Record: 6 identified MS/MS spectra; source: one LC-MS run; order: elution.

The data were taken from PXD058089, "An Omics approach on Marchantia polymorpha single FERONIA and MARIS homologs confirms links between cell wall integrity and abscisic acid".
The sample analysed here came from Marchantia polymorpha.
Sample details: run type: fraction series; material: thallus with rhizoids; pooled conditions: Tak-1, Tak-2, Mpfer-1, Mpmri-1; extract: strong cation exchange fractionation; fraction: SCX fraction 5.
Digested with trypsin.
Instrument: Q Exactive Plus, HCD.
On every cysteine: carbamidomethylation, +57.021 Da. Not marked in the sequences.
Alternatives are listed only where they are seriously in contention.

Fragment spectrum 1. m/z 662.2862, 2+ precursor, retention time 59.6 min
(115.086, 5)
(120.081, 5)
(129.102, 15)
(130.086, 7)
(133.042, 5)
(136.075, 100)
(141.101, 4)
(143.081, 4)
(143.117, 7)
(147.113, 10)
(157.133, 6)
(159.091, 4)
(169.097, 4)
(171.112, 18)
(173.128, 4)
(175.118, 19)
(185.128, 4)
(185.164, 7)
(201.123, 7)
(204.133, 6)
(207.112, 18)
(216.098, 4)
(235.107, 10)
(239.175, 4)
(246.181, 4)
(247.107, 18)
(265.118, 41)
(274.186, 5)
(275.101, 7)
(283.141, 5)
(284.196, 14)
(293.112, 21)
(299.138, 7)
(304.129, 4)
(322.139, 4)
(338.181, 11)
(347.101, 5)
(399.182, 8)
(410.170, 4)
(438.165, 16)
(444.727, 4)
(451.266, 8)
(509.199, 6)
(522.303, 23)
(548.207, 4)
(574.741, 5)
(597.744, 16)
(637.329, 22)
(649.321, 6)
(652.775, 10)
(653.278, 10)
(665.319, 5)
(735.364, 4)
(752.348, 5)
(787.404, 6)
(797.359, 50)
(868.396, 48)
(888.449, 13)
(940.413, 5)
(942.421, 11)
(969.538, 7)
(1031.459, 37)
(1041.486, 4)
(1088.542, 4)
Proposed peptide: EYYACDALYR 99%
PTMs: only the fixed ones
Calculated mass: 1322.5601 Da
Measured neutral mass: 1322.558 Da
Fragment annotation: Y immonium = 136.08 | y6 = 797.36 | y7 = 868.40 | a2 = 265.12 | y8 = 1031.46 | y4 = 522.30 | y5 = 637.33 | b2 = 293.11 | y1 = 175.12 | internal YA-CO = 207.11 | b3-H2O = 438.17 | y2 = 338.18 | internal YA = 235.11 | prec-H2O^2+ = 653.28 | y6^2+ = 399.18 | y3 = 451.27 | b2-H2O = 275.10 | b4-H2O = 509.20 | internal AL-CO = 157.13 | C(cam) immonium = 133.04 | internal ACD = 347.10 | internal AL = 185.13

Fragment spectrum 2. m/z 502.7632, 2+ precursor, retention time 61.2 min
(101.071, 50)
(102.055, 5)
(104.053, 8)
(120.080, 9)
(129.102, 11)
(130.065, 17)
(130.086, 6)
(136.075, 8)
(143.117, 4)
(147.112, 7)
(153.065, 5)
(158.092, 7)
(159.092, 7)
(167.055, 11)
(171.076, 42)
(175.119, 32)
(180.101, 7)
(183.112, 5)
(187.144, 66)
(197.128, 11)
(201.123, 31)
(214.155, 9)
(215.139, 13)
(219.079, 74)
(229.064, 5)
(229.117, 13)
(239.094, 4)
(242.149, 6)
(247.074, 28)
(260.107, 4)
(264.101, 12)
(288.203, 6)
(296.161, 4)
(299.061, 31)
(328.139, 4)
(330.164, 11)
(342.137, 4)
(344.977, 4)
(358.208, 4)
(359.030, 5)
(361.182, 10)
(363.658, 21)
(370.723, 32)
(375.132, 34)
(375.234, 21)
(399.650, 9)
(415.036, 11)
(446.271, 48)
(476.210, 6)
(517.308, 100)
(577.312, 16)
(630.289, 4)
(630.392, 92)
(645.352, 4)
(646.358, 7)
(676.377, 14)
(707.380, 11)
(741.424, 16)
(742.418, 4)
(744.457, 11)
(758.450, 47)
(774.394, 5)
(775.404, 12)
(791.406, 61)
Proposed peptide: DMQLAASLR 99%
PTMs: none
Calculated mass: 1003.5121 Da
Measured neutral mass: 1003.512 Da
Fragment annotation: y5 = 517.31 | y6 = 630.39 | a2 = 219.08 | Q immonium = 101.07 | y4 = 446.27 | y7 = 758.45 | b3 = 375.13 | y1 = 175.12 | y7-H2O^2+ = 370.72 | internal SL = 201.12 | b2 = 247.07 | y3 = 375.23 | y7-NH3 = 741.42 | internal QL-CO = 214.16 | M immonium = 104.05 | y1-NH3 = 158.09 | internal QL = 242.15 | y2 = 288.20 | internal SL-H2O = 183.11 | b2-H2O = 229.06 | b6 = 630.29 | internal MQ = 260.11 | y3-NH3 = 358.21

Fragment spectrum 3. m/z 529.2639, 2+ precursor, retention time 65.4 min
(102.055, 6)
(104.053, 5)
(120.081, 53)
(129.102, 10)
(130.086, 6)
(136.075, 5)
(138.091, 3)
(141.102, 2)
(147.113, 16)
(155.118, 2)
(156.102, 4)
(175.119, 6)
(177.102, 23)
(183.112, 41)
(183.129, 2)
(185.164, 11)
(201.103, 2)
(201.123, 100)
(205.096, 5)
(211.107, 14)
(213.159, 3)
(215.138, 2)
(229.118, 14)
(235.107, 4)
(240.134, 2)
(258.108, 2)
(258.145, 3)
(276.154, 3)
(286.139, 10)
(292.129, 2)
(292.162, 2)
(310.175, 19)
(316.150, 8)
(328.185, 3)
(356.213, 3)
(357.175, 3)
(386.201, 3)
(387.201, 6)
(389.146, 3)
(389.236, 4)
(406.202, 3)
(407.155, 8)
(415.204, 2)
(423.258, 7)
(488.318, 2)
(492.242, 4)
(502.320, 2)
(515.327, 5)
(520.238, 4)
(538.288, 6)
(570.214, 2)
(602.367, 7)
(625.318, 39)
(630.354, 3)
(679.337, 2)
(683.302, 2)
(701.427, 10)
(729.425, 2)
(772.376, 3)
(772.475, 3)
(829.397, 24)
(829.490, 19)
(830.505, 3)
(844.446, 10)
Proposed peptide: EVGFSDIYK 99%
PTMs: none
Calculated mass: 1056.5128 Da
Protein's organism: Marchantia polymorpha
Measured neutral mass: 1056.513 Da
Fragment annotation: a2 = 201.12 | F immonium = 120.08 | y5 = 625.32 | y7 = 829.40 | internal GF-CO = 177.10 | y2 = 310.18 | y1 = 147.11 | b2 = 229.12 | b2-H2O = 211.11 | b3 = 286.14 | y1-H2O = 129.10 | internal GFSD = 407.16 | internal SDI = 316.15 | y3 = 423.26 | y1-NH3 = 130.09 | y4 = 538.29 | a1 = 102.06 | internal GF = 205.10 | Y immonium = 136.08 | internal FS = 235.11 | b5 = 520.24 | a5 = 492.24 | y6 = 772.38 | a3 = 258.15 | y7-H2O^2+ = 406.20 | internal GFS = 292.13 | y7^2+ = 415.20 | y2-H2O = 292.16

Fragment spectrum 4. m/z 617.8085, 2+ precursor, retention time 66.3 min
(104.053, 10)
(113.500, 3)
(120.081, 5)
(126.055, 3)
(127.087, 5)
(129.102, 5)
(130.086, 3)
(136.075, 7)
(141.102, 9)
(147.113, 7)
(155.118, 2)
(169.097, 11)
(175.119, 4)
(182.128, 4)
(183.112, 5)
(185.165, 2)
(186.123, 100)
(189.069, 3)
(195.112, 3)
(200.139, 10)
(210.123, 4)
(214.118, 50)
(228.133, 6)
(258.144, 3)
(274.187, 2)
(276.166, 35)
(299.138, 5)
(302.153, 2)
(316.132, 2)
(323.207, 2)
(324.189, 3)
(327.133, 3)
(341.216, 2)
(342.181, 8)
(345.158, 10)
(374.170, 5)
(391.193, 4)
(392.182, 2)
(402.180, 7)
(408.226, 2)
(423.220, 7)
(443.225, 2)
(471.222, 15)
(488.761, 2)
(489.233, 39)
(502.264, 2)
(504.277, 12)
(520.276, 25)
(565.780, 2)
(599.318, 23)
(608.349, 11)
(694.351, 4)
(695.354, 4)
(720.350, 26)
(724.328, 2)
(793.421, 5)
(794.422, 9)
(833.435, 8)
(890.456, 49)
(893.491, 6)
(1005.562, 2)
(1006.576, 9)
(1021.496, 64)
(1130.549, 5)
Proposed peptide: NVMGITDIDTR 99%
PTMs: none
Calculated mass: 1233.6023 Da
Protein's organism: Marchantia polymorpha
Measured neutral mass: 1233.602 Da
Fragment annotation: a2 = 186.12 | y9 = 1021.50 | b2 = 214.12 | y8 = 890.46 | y2 = 276.17 | y6 = 720.35 | y4 = 504.28 | M immonium = 104.05 | b3 = 345.16 | y7 = 833.44 | b4 = 402.18 | y3-NH3 = 374.17 | y1 = 175.12 | y3 = 391.19 | internal MG = 189.07 | internal MGI = 302.15

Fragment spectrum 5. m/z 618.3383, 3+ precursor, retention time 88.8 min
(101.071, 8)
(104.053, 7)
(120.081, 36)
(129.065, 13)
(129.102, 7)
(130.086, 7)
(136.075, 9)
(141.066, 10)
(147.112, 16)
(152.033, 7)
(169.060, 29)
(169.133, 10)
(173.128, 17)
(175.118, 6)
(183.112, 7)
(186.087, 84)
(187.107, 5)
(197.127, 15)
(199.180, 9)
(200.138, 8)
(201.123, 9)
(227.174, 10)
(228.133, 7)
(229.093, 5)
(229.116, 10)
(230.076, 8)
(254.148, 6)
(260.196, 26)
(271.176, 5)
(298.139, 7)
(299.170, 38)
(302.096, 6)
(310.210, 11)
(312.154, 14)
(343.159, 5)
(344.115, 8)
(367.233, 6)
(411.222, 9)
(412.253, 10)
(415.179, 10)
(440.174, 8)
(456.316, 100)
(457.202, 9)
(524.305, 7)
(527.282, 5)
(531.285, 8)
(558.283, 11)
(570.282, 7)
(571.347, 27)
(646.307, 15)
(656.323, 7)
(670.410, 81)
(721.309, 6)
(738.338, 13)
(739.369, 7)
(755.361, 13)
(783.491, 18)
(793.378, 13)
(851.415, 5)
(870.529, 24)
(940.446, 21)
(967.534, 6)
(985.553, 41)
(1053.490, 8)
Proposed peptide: GQLLDNNLDSIVDPVIK 99%
PTMs: none
Calculated mass: 1851.9942 Da
Measured neutral mass: 1851.993 Da
Fragment annotation: y4 = 456.32 | b2 = 186.09 | y6 = 670.41 | y9 = 985.55 | b3 = 299.17 | b2-NH3 = 169.06 | y5 = 571.35 | y2 = 260.20 | y8 = 870.53 | y7 = 783.49 | internal SI-CO = 173.13 | y1 = 147.11 | internal PV = 197.13 | internal VDP = 312.15 | b7 = 755.36 | b7-NH3 = 738.34 | internal PVI = 310.21 | internal LD = 229.12 | internal PV-CO = 169.13 | b4 = 412.25 | internal LL = 227.17 | internal LL-CO = 199.18 | internal VDPV = 411.22 | internal LDNN = 457.20 | internal SI = 201.12 | internal NL-CO = 200.14 | internal DN = 230.08 | Q immonium = 101.07 | b10-NH3 = 1053.49 | y1-NH3 = 130.09 | internal SI-H2O = 183.11 | y1-H2O = 129.10 | internal NL = 228.13 | y9-H2O = 967.53 | b8-NH3 = 851.42 | a3 = 271.18 | internal NN = 229.09 | internal LDN = 343.16 | b5 = 527.28

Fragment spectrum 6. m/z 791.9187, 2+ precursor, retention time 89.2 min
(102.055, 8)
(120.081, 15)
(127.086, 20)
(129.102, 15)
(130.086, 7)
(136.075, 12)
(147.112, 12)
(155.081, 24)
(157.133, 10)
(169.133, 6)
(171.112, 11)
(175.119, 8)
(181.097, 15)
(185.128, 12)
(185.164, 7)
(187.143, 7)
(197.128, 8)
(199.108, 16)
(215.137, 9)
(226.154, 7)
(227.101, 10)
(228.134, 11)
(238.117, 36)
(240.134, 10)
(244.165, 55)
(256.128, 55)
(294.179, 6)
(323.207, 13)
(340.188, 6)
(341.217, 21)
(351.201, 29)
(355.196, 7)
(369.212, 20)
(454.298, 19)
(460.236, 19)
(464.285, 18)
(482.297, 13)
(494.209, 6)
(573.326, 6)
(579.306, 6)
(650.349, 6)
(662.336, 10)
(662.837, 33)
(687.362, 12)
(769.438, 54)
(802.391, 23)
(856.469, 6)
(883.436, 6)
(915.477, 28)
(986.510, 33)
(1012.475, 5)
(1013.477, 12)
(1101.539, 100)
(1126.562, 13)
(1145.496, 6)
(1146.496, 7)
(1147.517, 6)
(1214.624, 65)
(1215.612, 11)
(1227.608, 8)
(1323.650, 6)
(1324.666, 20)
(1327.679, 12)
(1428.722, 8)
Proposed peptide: GPTLLDALDNISEPK 99%
PTMs: none
Calculated mass: 1581.8250 Da
Measured neutral mass: 1581.823 Da
Fragment annotation: y10 = 1101.54 | y11 = 1214.62 | b3 = 256.13 | y2 = 244.17 | b3-H2O = 238.12 | y9 = 986.51 | b4-H2O = 351.20 | y8 = 915.48 | b2 = 155.08 | y7 = 802.39 | a4 = 341.22 | a2 = 127.09 | b4 = 369.21 | a5 = 454.30 | y4 = 460.24 | b5-H2O = 464.29 | internal PT = 199.11 | y1-H2O = 129.10 | internal PT-H2O = 181.10 | b5 = 482.30 | y6 = 687.36 | internal AL = 185.13 | y1 = 147.11 | a3 = 228.13 | internal PT-CO = 171.11 | internal EP = 227.10 | internal AL-CO = 157.13 | internal TL = 215.14 | internal TL-H2O = 197.13 | E immonium = 102.06 | y2-H2O = 226.15 | internal TL-CO = 187.14 | y1-NH3 = 130.09 | y3-H2O = 355.20 | b7-H2O = 650.35 | b6-H2O = 579.31 | y5 = 573.33